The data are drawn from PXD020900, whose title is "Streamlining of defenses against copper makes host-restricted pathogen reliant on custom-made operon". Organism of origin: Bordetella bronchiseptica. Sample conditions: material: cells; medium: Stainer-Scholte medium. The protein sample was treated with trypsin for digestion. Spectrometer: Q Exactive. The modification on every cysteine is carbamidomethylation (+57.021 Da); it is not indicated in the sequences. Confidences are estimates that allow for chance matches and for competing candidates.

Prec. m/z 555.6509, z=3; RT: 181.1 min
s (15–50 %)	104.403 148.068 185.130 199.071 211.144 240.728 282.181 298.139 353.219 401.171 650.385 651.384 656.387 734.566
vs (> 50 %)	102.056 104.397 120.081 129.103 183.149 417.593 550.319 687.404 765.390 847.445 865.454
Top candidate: RVFFVESLPLAATSK 60%
Observed mass: 1663.931 Da
What each peak is: imm(E) at 102.056, b2-NH3²⁺ at 120.081, y1-H2O at 129.103, internal PLA at 282.181, internal PLAA at 353.219, b4 at 550.319, y7 at 687.404, b7-H2O at 847.445, b7 at 865.454